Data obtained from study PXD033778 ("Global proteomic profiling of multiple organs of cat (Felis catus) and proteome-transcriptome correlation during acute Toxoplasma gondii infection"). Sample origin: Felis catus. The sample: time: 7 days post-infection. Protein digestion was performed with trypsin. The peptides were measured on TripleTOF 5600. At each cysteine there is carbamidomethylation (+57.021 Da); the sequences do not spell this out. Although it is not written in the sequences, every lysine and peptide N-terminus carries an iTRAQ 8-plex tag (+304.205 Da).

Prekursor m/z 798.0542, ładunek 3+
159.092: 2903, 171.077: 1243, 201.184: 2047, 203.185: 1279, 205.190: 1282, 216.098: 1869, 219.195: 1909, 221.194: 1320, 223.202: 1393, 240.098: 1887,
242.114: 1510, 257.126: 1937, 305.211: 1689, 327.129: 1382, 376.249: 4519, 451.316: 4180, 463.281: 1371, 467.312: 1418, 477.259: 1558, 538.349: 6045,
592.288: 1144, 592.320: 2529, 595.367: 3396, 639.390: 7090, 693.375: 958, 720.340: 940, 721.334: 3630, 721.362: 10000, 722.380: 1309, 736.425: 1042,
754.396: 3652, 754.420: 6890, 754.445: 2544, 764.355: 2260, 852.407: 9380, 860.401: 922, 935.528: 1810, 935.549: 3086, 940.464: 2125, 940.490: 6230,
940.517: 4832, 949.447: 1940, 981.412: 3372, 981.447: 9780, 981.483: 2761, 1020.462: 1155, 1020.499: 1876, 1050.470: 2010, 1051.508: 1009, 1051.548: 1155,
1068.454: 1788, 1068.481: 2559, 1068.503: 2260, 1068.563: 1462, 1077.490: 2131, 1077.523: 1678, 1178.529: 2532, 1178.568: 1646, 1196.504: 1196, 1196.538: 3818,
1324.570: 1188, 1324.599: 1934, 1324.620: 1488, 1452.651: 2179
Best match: ASEEMESQQQWDTSK (99%)
Modifications: only the fixed ones
Calculated mass: 2391.1474 Da
Bonds covered: 14 of 14
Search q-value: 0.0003
Neutral mass: 2391.141 Da
Residues whose order the peaks leave open: none
Annotated peaks: b4 = 721.362 | b6 = 981.447 | b5 = 852.407 | y3 = 639.390 | y4 = 754.420 | y2 = 538.349 | b1 = 376.249 | y1 = 451.316 | b8 = 1196.538 | imm W = 159.092 | b7 = 1068.481 | b8-H2O = 1178.529 | b3 = 592.320 | b10 = 1452.651 | b7-H2O = 1050.470 | b9 = 1324.599 | internal SQ = 216.098 | intact tag = 305.211 | y6 = 1068.563 | b2 = 463.281 | a4 = 693.375